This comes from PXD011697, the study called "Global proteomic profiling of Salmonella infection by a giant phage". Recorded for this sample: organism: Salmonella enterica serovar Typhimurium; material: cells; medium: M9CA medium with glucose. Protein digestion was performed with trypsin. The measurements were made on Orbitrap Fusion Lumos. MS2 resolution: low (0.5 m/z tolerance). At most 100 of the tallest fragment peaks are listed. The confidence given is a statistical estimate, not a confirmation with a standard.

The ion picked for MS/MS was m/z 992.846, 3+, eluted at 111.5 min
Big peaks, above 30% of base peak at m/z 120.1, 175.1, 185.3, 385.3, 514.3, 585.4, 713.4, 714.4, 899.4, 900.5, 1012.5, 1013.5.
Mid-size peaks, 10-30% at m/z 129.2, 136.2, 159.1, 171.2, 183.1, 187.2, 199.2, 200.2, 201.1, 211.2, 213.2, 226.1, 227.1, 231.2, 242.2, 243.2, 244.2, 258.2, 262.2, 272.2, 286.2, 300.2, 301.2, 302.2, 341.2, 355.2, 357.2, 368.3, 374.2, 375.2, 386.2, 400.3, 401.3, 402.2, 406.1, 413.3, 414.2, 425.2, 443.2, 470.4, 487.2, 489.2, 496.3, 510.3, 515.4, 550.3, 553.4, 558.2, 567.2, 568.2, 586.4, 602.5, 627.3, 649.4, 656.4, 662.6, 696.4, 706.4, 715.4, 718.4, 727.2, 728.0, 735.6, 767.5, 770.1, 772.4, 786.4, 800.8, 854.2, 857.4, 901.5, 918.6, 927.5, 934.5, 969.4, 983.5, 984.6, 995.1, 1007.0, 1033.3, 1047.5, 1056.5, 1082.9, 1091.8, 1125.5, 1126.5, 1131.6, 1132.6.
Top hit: KLNMGPEYLSAFTVGDQLLWGAAEPLR - 80%; else KLNM[Oxidation]GPEFLSAFTVGDQLLWGAAEPLR - 20%
Annotated peaks under the best match: 175.1 = y1+ +R, 385.3 = y3+ +PL, 514.3 = y4+ +E, 585.4 = y5+ +A, 656.4 = y6+ +A, 713.4 = y7+ +G, 899.4 = y8+ +W, 1012.5 = y9+ +L, 242.2 = b2+ +KL, 487.2 = b4+ +NM, 244.2 = b4++, 368.3 = y3-NH3+, 496.3 = y4-H2O+, 696.4 = y7-NH3+, 120.1 = imm. F, 136.2 = imm. Y, 159.1 = imm. W, 386.2 = y3+ iso1, 586.4 = y5+ iso1, 714.4 = y7+ iso1, 900.5 = y8+ iso1, 1013.5 = y9+ iso1